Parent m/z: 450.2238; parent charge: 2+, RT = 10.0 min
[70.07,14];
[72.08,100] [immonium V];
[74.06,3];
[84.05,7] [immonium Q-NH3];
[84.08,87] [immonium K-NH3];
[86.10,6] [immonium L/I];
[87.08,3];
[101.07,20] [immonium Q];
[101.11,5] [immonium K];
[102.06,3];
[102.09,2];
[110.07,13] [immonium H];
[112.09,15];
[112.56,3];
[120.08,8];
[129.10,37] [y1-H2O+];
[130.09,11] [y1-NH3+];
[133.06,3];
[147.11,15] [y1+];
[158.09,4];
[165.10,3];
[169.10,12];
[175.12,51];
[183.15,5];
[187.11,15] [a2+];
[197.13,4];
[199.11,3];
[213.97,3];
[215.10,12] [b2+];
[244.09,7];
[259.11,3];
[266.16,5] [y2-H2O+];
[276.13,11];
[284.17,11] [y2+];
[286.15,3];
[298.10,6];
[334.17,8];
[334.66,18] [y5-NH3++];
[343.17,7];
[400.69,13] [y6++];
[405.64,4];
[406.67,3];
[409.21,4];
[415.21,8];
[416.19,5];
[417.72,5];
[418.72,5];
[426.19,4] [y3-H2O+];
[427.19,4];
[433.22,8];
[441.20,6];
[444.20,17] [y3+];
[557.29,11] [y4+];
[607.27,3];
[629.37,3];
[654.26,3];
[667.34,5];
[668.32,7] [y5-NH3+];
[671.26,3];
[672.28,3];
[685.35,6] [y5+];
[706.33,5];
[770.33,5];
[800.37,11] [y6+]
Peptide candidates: {"VDQIC[+57.0215]HK": "very strong, 99%"}
Chemical formula: C37H62N12O12S; Monoisotopic mass: 898.4331 Da; Matched intensity: 62%; Bond coverage: 6 of 6; Protein: SUMO-activating enzyme subunit 1 (SAE1, Q9UBE0); Position in protein: 142-148; Protein's organism: Homo sapiens; Precursor neutral mass: 898.433 Da

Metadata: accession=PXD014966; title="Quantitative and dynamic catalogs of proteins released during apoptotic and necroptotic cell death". This one is from Homo sapiens. Conditions of this sample: time: 7 h; method: label-free. The protease used was trypsin. Acquired with HCD fragmentation.